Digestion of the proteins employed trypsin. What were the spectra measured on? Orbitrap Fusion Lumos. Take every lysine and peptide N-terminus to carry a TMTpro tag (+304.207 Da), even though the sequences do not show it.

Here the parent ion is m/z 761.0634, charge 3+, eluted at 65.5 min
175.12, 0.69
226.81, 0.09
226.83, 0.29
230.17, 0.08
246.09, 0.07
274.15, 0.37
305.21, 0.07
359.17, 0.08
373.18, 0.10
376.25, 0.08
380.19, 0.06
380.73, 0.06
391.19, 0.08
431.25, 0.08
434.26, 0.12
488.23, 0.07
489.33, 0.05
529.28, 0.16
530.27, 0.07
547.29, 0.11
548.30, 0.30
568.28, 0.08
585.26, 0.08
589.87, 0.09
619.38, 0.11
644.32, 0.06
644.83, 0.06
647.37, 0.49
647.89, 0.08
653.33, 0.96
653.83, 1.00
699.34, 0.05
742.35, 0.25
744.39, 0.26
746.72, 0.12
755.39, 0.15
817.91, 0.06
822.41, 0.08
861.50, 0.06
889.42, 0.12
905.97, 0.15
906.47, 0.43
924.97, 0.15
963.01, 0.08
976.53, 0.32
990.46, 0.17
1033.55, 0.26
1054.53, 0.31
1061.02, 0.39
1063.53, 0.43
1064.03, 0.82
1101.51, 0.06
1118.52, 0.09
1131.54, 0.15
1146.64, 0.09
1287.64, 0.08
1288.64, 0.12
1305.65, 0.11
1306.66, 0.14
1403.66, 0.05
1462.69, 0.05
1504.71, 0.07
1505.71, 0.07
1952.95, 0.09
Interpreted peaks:
| m/z | ion |
|---|---|
| 175.12 | y1 |
| 391.19 | y3 |
| 547.29 | y4 |
| 274.15 | y4++ |
| 380.19 | y6++ |
| 568.28 | y9++ |
| 1305.65 | y11 |
| 653.33 | y11++ |
| 817.91 | y14++ |
| 434.26 | b1 |
| 548.30 | b2 |
| 647.37 | b3 |
| 861.50 | b5 |
| 976.53 | b6 |
| 1033.55 | b7 |
| 1146.64 | b8 |
| 373.18 | y3-H2O |
| 529.28 | y4-H2O |
| 530.27 | y4-NH3 |
| 742.35 | y6-NH3 |
| 889.42 | y7-NH3 |
| 990.46 | y8-NH3 |
| 1118.52 | y9-NH3 |
| 1287.64 | y11-H2O |
| 1288.64 | y11-NH3 |
| 1403.66 | y12-NH3 |
| 1504.71 | y13-NH3 |
| 619.38 | a3 |
| 755.39 | precursor-NH3+++ |
| 585.26 | internal PDRTD |
| 305.21 | whole tag |
| 653.83 | y11++ iso1 |
| 1306.66 | y11 iso1 |
| 1505.71 | y13-NH3 iso1 |
Proposed peptide: ENVLTDGIQTFPDRTDR
Certainty: firm, 99%
Precursor mass error: +0.6 ppm; Explained intensity: 59%; Bonds covered: 11 of 16; Observed mass: 2280.168 Da